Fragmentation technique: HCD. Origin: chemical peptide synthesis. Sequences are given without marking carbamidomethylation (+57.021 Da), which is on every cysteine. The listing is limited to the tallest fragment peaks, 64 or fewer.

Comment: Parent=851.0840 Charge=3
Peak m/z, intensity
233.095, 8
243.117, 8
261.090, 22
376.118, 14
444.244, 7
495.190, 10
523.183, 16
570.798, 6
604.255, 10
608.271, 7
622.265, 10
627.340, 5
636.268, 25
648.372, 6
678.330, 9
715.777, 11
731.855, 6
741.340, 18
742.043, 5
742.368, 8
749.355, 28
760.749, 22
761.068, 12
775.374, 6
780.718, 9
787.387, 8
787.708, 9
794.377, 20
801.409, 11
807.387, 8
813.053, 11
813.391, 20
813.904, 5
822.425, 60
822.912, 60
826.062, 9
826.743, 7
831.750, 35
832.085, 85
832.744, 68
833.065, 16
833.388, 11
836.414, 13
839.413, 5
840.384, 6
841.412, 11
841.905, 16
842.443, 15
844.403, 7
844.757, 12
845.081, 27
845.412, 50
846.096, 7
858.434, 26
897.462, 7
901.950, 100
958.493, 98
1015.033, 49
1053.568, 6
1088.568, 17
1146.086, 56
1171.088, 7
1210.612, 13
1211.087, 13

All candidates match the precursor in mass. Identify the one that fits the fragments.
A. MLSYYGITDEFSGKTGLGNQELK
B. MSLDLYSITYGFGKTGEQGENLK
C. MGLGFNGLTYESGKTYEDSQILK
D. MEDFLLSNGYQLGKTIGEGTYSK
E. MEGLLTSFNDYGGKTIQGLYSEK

D fits best. Matched b and y ions per candidate: 1 for A, 2 for B, 1 for C, 16 for D and 3 for E.

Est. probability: 99%
Interpreted peaks: 741.340 [y7] | 570.798 [y11(2+)] | 627.340 [y12(2+)] | 801.409 [y15(2+)] | 858.434 [y16(2+)] | 901.950 [y17(2+)] | 958.493 [y18(2+)] | 1015.033 [y19(2+)] | 1088.568 [y20(2+)] | 1146.086 [y21(2+)] | 1210.612 [y22(2+)] | 261.090 [b2] | 376.118 [b3] | 523.183 [b4] | 636.268 [b5] | 749.355 [b6] | 836.414 [y8-H2O] | 233.095 [a2] | 495.190 [a4] | 608.271 [a5] | 845.081 [parent-H2O(3+)] | 845.412 [parent-NH3(3+)]